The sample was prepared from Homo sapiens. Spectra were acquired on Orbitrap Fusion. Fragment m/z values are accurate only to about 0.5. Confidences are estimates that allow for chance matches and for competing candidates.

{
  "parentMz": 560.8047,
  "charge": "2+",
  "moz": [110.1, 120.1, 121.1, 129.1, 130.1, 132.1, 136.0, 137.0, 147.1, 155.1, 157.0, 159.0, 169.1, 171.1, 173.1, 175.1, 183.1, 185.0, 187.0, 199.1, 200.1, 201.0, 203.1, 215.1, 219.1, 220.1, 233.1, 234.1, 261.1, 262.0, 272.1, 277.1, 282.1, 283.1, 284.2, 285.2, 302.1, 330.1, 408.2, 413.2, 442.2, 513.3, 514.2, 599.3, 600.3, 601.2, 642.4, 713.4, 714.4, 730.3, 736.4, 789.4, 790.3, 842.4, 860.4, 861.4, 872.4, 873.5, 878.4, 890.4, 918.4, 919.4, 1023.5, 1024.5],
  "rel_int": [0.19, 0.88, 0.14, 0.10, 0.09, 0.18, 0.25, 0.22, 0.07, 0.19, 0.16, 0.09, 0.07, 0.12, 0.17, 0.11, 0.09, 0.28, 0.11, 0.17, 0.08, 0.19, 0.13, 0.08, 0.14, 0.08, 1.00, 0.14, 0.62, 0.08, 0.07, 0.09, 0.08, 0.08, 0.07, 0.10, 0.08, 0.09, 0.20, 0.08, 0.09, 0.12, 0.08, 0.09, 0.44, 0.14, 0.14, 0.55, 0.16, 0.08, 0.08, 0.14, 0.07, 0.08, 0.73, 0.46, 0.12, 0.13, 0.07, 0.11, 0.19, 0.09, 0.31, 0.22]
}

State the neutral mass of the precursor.
In daltons, 1119.595, from (m/z − 1.00728) × 2.

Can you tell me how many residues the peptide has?
Peptide length = 10 residues.

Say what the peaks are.
185.0 → y1 +R[Label:13C(6)15N(4)]
442.2 → y4 +GSI
272.1 → y5++ +T
600.3 → y6 +G
713.4 → y7 +L
860.4 → y8 +F
1023.5 → y9 +Y
261.1 → b2 +PY
408.2 → b3 +F
736.4 → b7
842.4 → y8-H2O
918.4 → b9-H2O
233.1 → a2
120.1 → Imm-F
136.0 → Imm-Y
601.2 → y6 isotope
714.4 → y7 isotope
861.4 → y8 isotope
919.4 → b9-H2O isotope
1024.5 → y9 isotope

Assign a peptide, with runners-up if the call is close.
PYFLGTGSIR[Label:13C(6)15N(4)]
Probability correct: 99%

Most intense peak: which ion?
Peak at m/z 233.1, assigned a2: the first 2 residues (PY), charge 1+, minus CO.

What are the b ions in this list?
b2, b3 and b7.

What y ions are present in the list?
y1, y4, y5, y6, y7, y8 and y9.

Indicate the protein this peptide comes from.
Microprocessor complex subunit DGCR8 (DGCR8, Q8WYQ5), residues 332 to 341.